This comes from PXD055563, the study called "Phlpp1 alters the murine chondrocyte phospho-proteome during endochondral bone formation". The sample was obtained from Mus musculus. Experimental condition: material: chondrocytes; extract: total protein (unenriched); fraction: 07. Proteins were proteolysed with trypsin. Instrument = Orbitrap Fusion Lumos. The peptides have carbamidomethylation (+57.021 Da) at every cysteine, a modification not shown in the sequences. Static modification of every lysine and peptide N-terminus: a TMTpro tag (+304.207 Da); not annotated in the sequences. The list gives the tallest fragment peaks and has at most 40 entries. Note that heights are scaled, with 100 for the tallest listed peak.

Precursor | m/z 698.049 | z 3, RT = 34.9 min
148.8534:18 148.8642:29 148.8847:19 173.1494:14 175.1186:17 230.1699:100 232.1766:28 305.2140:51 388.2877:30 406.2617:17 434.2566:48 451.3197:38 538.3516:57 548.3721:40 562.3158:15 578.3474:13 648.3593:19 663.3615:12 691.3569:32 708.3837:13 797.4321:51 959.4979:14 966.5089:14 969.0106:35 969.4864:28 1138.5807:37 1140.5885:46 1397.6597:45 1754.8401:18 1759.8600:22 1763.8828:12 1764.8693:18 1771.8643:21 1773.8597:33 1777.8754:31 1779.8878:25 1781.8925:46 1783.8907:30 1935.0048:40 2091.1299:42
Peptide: EQEKGDGSDSK - 0.99
Modifications: only the fixed ones
Elemental formula: C69[13C]21H149N17[15N]6O32
Cleavages seen: 7 of 10
From protein: La-related protein 1 (Larp1, Q6ZQ58)
Taxon: Mus musculus
Observed mass: 2091.125 Da
Order not shown by the fragments: G5-D6, G7-D9
Labelled peaks: 305.2140 (cleaved tag), 406.2617 (a1), 434.2566 (b1), 451.3197 (y1), 538.3516 (y2), 562.3158 (b2), 648.3593 (b6++), 663.3615 (a3), 691.3569 (b3), 797.4321 (y5), 969.4864 (y7)